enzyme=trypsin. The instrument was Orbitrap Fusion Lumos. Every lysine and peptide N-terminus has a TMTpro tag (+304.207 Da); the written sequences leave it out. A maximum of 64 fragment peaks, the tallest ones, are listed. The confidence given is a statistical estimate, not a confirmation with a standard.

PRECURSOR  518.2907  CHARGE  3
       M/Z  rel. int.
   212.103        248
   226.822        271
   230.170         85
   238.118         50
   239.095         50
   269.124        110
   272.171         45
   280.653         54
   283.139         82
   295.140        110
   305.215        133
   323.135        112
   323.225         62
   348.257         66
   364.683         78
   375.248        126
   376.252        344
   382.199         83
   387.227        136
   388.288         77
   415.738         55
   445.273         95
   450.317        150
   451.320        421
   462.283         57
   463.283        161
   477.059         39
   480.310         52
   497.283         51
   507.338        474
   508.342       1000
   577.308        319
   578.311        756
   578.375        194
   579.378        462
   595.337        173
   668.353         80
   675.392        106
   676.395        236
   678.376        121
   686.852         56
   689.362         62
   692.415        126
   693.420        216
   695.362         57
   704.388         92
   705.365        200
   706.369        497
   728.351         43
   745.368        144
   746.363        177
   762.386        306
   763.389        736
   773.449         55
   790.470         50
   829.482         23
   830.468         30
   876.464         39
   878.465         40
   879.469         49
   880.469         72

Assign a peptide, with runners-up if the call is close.
ASDQGPNAGK - confident

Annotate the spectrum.
212.103 int(PN); 269.124 int(GPN); 283.139 int(QGP); 305.215 cleaved tag; 348.257 a1; 376.252 b1; 387.227 y5-NH3^2+; 415.738 y6-NH3^2+; 445.273 b2-H2O; 451.320 y1; 463.283 b2; 508.342 y2; 578.311 b3; 579.378 y3; 676.395 y4-NH3; 678.376 a4; 693.420 y4; 706.369 b4; 746.363 b5-NH3; 763.389 b5; 773.449 y5-NH3; 790.470 y5; 830.468 y6-NH3

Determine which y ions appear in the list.
y1, y2, y3, y4 and y5.

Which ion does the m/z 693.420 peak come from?
m/z 693.420 is due to y4, that is, the last 4 residues (NAGK), charge 1+.

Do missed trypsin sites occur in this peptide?
It has none.